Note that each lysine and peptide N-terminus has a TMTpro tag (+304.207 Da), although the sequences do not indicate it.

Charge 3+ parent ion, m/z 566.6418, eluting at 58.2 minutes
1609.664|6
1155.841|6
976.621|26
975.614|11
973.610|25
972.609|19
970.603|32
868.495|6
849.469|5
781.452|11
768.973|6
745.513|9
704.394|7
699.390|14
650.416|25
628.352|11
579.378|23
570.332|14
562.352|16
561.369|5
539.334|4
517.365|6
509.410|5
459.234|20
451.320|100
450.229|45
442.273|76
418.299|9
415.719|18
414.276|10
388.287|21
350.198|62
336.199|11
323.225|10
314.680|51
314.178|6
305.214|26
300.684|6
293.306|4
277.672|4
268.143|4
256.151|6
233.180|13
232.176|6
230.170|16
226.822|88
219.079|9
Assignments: 451.320 y1 +K, 579.378 y2 +Q, 650.416 y3 +A, 781.452 y4 +M, 868.495 y5 +S, 442.273 b1 +H, 628.352 b2 +W, 314.680 b2 2+, 699.390 b3 +A, 350.198 b3 2+, 415.719 b4 2+ +M, 459.234 b5 2+ +S, 561.369 y2-H2O, 562.352 y2-NH3, 450.229 b5-H2O 2+, 414.276 a1, 219.079 internal MS, 305.214 whole tag
Assignment: HWAMSMAQK (confident)
PTMs: only the fixed ones
Formula: C63[13C]14H122N16[15N]4O18S2
Calculated monoisotopic mass: 1696.9038 Da
Precursor mass error: -0.2 ppm
Share of listed intensity explained: 58%
Order taken from the database: none

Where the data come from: Enzyme: trypsin. The measurements were made on Orbitrap Fusion Lumos.